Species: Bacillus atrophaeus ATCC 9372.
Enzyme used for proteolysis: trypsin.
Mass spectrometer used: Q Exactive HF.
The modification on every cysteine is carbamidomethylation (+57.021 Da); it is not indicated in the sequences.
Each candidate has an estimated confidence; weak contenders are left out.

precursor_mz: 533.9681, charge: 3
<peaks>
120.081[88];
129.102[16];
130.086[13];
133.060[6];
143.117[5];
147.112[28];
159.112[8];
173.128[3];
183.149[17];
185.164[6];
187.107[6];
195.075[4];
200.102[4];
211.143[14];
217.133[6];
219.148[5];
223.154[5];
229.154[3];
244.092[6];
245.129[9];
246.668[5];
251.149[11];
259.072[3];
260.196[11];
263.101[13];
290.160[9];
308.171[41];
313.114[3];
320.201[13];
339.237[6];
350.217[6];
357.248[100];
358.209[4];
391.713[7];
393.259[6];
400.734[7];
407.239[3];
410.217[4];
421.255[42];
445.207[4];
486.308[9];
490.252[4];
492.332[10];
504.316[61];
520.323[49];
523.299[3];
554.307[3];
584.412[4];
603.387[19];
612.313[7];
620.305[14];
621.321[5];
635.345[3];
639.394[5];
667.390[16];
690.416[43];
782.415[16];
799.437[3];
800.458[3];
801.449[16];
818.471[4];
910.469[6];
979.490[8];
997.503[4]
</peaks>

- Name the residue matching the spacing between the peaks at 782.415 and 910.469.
  The spacing comes out at 128.054. That corresponds to glutamine (Q), residue mass 128.059.

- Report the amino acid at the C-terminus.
  It is lysine (K).

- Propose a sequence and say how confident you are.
  1) GIHLVFDQSVFPLK - confident, 99%

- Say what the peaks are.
    357.248 y(3)
  120.081 immonium F
  504.316 y(4)
  520.323 b(5)
  690.416 y(6)
  421.255 b(4)
  308.171 b(3)
  147.112 y(1)
  603.387 y(5)
  183.149 int. PL-CO
  667.390 b(6)
  782.415 b(7)
  801.449 y(7)-NH3
  129.102 y(1)-H2O
  211.143 int. PL
  263.101 int. FD
  130.086 y(1)-NH3
  251.149 int. IH
  260.196 y(2)
  245.129 int. FP
  486.308 y(4)-H2O
  290.160 b(3)-H2O
  159.112 int. SV-CO
  979.490 b(9)-H2O
  400.734 y(7)-H2O++
  391.713 b(7)++
  339.237 y(3)-H2O
  187.107 int. SV
  217.133 int. FP-CO
  393.259 a(4)
  244.092 int. DQ
  910.469 b(8)
  350.217 int. HLV
  143.117 a(2)
  639.394 a(6)
  223.154 int. IH-CO
  818.471 y(7)
  490.252 b(9)-H2O++
  358.209 int. FPL
  997.503 b(9)
  800.458 y(7)-H2O

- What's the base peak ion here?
  Ion: y(3). m/z: 357.248. Corresponds to the last 3 residues (PLK), charge 1+.

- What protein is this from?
  Glycerol-3-phosphate dehydrogenase (BATR1942_02250, A0ABM5LUL1), residues 255 to 268.

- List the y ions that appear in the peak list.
  y1, y2, y3, y4, y5, y6 and y7.